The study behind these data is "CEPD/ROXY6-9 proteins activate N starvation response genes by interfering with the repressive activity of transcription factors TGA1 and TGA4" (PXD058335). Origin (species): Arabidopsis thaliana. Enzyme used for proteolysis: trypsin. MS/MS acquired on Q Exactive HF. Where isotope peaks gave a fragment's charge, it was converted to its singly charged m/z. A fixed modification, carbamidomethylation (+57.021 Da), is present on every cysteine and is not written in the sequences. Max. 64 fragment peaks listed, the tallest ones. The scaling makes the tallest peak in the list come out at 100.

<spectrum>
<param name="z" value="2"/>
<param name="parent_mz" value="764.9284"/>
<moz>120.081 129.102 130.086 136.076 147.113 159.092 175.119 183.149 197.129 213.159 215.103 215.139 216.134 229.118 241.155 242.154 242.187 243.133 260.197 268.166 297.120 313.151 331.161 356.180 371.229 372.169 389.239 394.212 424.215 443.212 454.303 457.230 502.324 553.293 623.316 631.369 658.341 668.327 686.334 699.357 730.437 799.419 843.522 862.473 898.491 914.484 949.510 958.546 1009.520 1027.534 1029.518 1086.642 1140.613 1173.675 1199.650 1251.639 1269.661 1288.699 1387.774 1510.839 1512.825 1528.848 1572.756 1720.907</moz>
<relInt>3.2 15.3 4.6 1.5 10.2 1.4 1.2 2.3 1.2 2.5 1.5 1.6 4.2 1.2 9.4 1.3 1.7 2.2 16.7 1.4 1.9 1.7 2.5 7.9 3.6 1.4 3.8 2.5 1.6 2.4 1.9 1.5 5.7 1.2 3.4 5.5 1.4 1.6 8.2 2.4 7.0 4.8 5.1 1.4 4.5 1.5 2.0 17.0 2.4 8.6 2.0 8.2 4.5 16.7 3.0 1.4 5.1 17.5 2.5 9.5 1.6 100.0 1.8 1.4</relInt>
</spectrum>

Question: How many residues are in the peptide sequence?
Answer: Its length is 13 residues.

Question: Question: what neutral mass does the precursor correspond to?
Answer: Using (m/z − 1.00728) × 2, the mass is 1527.842 Da.

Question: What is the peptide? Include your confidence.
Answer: [Formyl]-LVDSKDIVELELK (fairly confident, 90%)

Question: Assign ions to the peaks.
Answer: 129.102 (y1-H2O), 130.086 (y1-NH3), 147.113 (y1), 213.159 (a2), 215.103 (internal VD), 215.139 (internal EL-CO), 216.134 (internal SK), 229.118 (internal DI), 241.155 (b2), 242.187 (y2-H2O), 243.133 (internal EL), 260.197 (y2), 313.151 (internal DSK-H2O), 331.161 (internal DSK), 356.180 (b3), 371.229 (y3-H2O), 389.239 (y3), 443.212 (b4), 457.230 (internal DIVE), 502.324 (y4), 553.293 (b5-H2O), 631.369 (y5), 658.341 (a6), 668.327 (b6-H2O), 686.334 (b6), 730.437 (y6), 799.419 (b7), 843.522 (y7), 898.491 (b8), 958.546 (y8), 1009.520 (b9-H2O), 1027.534 (b9), 1086.642 (y9), 1140.613 (b10), 1173.675 (y10), 1251.639 (b11-H2O), 1269.661 (b11), 1288.699 (y11), 1387.774 (y12), 1528.848 (precursor)

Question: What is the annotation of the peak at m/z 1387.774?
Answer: The ion y12 gives the peak at m/z 1387.774; it corresponds to the last 12 residues (VDSKDIVELELK), charge 1+.

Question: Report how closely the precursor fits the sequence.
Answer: The m/z should be 764.9271 in theory, so the error is +1.7 ppm.

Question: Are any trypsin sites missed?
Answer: 1; cleavage was missed after K5.

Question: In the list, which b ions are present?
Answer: b2, b3, b4, b6, b7, b8, b9, b10 and b11.